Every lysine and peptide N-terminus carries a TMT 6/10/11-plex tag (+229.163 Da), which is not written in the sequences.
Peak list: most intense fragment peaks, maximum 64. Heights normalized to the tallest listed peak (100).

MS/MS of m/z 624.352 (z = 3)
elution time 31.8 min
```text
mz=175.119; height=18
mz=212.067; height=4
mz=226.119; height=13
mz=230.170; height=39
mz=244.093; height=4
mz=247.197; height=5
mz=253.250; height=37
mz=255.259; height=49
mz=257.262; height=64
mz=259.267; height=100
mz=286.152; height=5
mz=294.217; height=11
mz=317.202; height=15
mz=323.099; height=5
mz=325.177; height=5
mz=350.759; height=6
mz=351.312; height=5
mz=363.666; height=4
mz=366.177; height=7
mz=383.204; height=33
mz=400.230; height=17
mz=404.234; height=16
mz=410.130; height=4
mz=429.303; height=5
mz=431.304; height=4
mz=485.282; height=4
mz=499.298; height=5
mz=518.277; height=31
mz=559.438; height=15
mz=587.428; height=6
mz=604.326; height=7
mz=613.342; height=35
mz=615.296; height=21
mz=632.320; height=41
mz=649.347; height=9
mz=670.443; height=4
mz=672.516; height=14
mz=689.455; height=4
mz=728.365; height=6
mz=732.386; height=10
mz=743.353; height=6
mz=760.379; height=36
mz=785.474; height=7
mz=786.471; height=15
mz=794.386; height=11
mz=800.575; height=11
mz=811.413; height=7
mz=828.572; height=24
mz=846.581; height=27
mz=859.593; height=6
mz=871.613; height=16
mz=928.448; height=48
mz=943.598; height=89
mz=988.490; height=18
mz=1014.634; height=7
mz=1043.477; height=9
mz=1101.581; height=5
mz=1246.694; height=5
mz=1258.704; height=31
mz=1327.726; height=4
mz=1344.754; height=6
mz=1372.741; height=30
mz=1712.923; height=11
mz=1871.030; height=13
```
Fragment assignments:
mz,ion
943.598,b4
928.448,y8
230.170,cleaved tag
613.342,y5
383.204,y3-17
1258.704,b7
1372.741,b8
828.572,b3
175.119,y1
400.230,y3
559.438,a1
672.516,a2
1871.030,precursor
294.217,b1^2+
800.575,a3
1043.477,y9
1014.634,b5
587.428,b1
350.759,b2^2+
728.365,y6
1344.754,a8
286.152,y2-17
499.298,y4
Sequence: KIQN[Deamidated]AEDNVPQR - very high
Theoretical neutral mass: 1870.0314 Da | Intensity explained: 42% | Bond coverage: 10 of 11 | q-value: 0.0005 | Precursor neutral mass: 1870.034 Da | Order taken from the database: P10-Q11

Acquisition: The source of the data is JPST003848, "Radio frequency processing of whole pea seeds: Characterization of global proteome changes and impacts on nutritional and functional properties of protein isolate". The sample under study is from Lathyrus oleraceus subsp. oleraceus. Sample details: material: seed protein isolate. The protease used was trypsin. Which instrument? Q Exactive.